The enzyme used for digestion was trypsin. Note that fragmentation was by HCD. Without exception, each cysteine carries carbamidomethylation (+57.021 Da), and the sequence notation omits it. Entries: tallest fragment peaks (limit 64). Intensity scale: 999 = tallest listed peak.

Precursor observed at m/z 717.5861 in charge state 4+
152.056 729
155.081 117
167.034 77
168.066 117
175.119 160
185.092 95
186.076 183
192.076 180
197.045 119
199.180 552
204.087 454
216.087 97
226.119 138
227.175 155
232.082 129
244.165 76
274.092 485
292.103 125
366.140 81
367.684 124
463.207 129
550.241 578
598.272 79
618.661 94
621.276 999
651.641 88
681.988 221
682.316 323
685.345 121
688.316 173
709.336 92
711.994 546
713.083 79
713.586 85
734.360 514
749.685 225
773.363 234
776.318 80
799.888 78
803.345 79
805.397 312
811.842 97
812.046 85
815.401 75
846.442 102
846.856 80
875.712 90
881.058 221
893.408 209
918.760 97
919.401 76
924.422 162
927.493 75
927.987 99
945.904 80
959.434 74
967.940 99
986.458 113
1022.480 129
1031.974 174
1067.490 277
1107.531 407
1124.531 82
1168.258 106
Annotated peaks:
175.119	y_1 +R
463.207	y_3 +CQ
550.241	y_4 +S
621.276	y_5 +A
734.360	y_6 +L
367.684	y_6^2
805.397	y_7 +A
881.058	y_24^3
227.175	b_2 +II
924.422	b_17^2
967.940	b_18^2 +S
1031.974	b_19^2 +Q
688.316	b_19^3
1067.490	b_20^2 +A
711.994	b_20^3
749.685	b_21^3 +L
773.363	b_22^3 +A
959.434	b_18-NH3^2
199.180	a_2
713.083	prec-H2O^4
Candidate: IIGNNGQIHYDHQNDGASQALASCQR
Confidence in the match: probable
Not ruled out: -
Modified residues: only the fixed ones; Elemental formula: C117H183N41O42S; Calculated monoisotopic mass: 2866.3165 Da; Precursor error: -0.4 ppm; Explained intensity: 47%; Bond coverage: 9 of 25; Precursor neutral mass: 2866.315 Da; Stretches of unproven order: G3-A17, C24-Q25